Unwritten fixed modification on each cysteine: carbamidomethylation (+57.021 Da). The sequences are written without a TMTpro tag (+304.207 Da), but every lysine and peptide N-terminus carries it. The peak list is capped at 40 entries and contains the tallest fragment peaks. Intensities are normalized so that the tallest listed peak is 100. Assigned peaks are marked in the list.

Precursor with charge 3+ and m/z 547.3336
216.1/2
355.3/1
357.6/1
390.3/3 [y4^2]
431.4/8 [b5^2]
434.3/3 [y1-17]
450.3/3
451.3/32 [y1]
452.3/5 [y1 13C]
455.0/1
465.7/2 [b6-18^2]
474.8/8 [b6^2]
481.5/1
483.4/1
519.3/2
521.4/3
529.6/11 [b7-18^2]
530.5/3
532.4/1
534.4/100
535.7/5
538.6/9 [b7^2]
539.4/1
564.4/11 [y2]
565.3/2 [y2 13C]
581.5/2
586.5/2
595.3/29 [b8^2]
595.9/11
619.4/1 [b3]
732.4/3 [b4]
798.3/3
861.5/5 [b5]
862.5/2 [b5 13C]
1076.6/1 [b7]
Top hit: NLSLESQIK
Confidence in the match: almost certain, 99%
Elemental formula: C60[13C]14H128N14[15N]4O22
Precursor error: -0.7 ppm
Intensity explained: 48%
Source protein: ORC ubiquitin ligase 1 (OBI1, Q5W0B1)
Position in protein: 117-125
Species: Homo sapiens
Neutral mass: 1638.979 Da

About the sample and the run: The sample analysed here came from Homo sapiens. Recorded for this sample: strain: HEK293; material: streptavidin pulldown of cell lysate; extract: biotinylated proteins (BASU proximity labelling, streptavidin enrichment); mixed conditions: ZIKV sfRNA-BoxB or control RNA motif, Zika virus or mock infection. Proteolysis was carried out with trypsin. The peptide ions were fragmented by CID; the mass spectrometer was Q Exactive HF. Expect fragment mass errors of up to 0.5 m/z.